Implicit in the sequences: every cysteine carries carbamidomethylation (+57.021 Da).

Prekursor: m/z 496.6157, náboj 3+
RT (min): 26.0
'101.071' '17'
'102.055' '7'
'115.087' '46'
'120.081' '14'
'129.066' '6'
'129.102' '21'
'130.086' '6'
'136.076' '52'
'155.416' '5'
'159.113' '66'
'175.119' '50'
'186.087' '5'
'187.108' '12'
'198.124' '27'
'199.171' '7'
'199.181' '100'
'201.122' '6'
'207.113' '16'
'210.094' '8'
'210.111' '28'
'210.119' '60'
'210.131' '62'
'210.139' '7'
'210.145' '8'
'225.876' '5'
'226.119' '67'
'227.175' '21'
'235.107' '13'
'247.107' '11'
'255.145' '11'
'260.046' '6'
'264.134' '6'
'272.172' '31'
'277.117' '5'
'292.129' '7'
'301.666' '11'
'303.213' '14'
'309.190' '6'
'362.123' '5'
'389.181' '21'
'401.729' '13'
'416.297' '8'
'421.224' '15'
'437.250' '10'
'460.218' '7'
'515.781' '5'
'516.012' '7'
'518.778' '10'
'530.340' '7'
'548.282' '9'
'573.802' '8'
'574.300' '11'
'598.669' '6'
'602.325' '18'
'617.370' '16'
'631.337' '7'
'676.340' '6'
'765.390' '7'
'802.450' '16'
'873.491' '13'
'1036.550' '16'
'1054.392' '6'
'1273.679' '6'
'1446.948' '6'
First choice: LIPQYAGQSNLKR (confidence 99%)
PTMs: none
Precursor error: -0.2 ppm
Explained intensity: 40%
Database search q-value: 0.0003
Residues whose order the peaks leave open: P3-Q4, G7-Q8
Marked peaks: 175.119: y1 | 303.213: y2 | 416.297: y3 | 530.340: y4 | 617.370: y5 | 309.190: y5++ | 802.450: y7 | 401.729: y7++ | 873.491: y8 | 437.250: y8++ | 1036.550: y9 | 518.778: y9++ | 631.337: y11++ | 421.224: y11+++ | 227.175: b2 | 573.802: y10-H2O++ | 574.300: y10-NH3++ | 199.181: a2 | 292.129: internal-YAG | 389.181: internal-PQY | 460.218: internal-PQYA | 101.071: imm(Q) | 136.076: imm(Y)

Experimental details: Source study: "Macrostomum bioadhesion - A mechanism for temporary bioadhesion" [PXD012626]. Species of origin: Macrostomum lignano. Recorded for this sample: strain: DV1. Proteolysis: trypsin. Spectra were acquired by HCD fragmentation; the instrument was Q Exactive.